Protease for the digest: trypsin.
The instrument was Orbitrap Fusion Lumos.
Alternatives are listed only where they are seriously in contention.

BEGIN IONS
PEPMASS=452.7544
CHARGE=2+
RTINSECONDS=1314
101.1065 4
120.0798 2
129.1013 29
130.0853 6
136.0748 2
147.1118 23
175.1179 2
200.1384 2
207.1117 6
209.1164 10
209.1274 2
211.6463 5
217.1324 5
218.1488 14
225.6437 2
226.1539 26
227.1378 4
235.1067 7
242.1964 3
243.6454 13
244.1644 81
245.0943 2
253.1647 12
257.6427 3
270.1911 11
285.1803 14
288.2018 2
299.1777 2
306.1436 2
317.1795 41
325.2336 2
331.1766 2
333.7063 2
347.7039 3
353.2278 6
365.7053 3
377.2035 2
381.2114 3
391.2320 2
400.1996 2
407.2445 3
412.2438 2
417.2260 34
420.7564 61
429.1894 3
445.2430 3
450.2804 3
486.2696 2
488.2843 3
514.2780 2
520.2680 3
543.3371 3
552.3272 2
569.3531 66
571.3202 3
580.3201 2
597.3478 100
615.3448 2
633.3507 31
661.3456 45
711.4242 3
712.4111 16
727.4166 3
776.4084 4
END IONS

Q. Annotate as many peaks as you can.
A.
147.1118 → y1
244.1644 → y2
391.2320 → y3
488.2843 → y4
270.1911 → b2
417.2260 → b3
514.2780 → b4
257.6427 → b4++
661.3456 → b5
331.1766 → b5++
129.1013 → y1-H2O
130.0853 → y1-NH3
226.1539 → y2-H2O
227.1378 → y2-NH3
571.3202 → y5-CH4SO
727.4166 → y6-CH4SO
253.1647 → b2-NH3
353.2278 → b3-CH4SO
400.1996 → b3-NH3
450.2804 → b4-CH4SO
597.3478 → b5-CH4SO
242.1964 → a2
633.3507 → a5
420.7564 → parent-CH4SO++
101.1065 → imm(K)
120.0798 → imm(F)

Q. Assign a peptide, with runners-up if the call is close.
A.
  LRM[+15.9949]PFPK [99%]

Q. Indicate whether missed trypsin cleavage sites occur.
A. No cut occurred after R2, so the count is 1.

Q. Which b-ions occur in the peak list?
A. b2, b3, b4 and b5.

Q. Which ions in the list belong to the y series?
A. y1, y2, y3 and y4.

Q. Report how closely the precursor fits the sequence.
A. Calculation gives m/z 452.7573, hence an error of -6.4 ppm.